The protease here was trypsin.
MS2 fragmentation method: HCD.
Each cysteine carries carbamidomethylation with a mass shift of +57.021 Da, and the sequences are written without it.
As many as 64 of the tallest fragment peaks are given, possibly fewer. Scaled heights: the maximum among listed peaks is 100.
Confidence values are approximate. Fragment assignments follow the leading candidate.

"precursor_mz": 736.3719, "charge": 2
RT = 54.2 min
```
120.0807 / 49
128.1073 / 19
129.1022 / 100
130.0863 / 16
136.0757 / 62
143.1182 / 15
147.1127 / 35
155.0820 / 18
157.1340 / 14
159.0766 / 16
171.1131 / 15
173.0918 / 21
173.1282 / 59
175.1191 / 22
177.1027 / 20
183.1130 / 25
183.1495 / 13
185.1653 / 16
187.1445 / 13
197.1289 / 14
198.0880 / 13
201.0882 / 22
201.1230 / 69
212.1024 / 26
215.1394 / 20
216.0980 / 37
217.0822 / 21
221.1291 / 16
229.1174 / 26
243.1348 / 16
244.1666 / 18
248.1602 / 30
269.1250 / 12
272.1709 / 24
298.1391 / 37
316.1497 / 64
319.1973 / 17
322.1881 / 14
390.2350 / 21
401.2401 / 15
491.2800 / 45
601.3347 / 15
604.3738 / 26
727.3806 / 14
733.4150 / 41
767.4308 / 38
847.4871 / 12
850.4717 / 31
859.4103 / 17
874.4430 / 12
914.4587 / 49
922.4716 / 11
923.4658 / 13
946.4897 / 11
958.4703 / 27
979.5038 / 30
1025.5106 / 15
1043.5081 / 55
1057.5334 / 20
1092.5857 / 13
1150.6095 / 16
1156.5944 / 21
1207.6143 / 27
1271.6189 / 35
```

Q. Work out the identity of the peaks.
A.
m/z 147.1127: y1
m/z 248.1602: y2
m/z 319.1973: y3
m/z 390.2350: y4
m/z 491.2800: y5
m/z 767.4308: y7
m/z 914.4587: y8
m/z 1043.5081: y9
m/z 1156.5944: y10
m/z 1271.6189: y11
m/z 201.1230: b2
m/z 316.1497: b3
m/z 129.1022: y1-H2O
m/z 130.0863: y1-NH3
m/z 850.4717: y8-CH4SO
m/z 979.5038: y9-CH4SO
m/z 1092.5857: y10-CH4SO
m/z 1207.6143: y11-CH4SO
m/z 183.1130: b2-H2O
m/z 298.1391: b3-H2O
m/z 173.1282: a2
m/z 155.0820: TA-H2O internal
m/z 173.0918: TA internal
m/z 187.1445: LT-CO internal
m/z 197.1289: LT-H2O internal
m/z 215.1394: LT internal
m/z 217.0822: TD internal
m/z 229.1174: DL internal
m/z 243.1348: LE internal
m/z 136.0757: imm(Y)

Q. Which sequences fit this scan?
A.
1) VTDLEM(ox)YLTAATK (confident)

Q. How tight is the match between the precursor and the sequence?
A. theoretical_mz=736.3711; error=+1.1 ppm.

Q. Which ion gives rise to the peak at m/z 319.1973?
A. m/z 319.1973 is y3: the last 3 residues (ATK), charge 1+.

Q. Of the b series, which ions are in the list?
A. b2 and b3.

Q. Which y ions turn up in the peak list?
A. y1, y2, y3, y4, y5, y7, y8, y9, y10 and y11.